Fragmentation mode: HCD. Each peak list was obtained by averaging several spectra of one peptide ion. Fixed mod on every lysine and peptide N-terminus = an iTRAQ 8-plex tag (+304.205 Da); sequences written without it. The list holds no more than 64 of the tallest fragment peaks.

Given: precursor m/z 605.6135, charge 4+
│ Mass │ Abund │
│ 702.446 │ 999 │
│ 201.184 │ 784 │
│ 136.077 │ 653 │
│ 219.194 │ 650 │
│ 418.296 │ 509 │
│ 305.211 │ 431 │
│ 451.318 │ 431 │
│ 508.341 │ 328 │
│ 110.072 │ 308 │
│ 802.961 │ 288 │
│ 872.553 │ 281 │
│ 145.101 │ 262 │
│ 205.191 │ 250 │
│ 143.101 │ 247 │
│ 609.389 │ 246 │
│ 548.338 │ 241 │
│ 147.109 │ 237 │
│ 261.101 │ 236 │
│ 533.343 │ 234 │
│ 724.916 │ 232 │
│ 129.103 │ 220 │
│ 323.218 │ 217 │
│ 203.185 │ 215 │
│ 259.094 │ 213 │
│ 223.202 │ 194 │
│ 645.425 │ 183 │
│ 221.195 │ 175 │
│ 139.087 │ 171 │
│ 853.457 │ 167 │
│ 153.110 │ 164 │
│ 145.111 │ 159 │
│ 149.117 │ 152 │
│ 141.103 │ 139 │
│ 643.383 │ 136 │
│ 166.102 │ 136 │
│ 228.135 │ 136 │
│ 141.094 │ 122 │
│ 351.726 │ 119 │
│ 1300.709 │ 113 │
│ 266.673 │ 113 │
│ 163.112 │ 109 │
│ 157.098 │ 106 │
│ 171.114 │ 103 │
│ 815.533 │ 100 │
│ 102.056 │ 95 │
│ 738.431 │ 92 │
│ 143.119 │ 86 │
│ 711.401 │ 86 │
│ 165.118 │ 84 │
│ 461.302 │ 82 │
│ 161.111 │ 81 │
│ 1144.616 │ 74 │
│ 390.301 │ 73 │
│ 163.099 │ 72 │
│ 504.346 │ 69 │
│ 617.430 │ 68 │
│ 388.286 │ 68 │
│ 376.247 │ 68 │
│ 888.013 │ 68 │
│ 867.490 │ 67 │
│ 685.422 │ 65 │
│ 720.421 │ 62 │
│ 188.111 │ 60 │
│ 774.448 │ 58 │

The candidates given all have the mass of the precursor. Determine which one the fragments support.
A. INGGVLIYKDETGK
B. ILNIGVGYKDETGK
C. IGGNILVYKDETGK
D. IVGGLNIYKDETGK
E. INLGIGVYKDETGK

Result: E, INLGIGVYKDETGK. Looking at matched b and y ions, we get 8 for A, 12 for B, 10 for C, 8 for D and 15 for E.

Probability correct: 99%
Explained peaks:
- 702.45: b4
- 136.08: imm(Y)
- 418.30: b1
- 305.21: cleaved tag
- 451.32: y1
- 508.34: y2
- 802.96: y9++
- 872.55: b6
- 609.39: y3
- 724.92: y7++
- 645.43: b3
- 853.46: y5
- 643.38: y6++
- 228.14: GIG internal
- 815.53: b5
- 102.06: imm(E)
- 738.43: y4
- 711.40: YKD internal
- 390.30: a1
- 504.35: a2
- 617.43: a3
- 888.01: y11++
- 685.42: b4-NH3
- 720.42: y4-H2O
- 774.45: y8++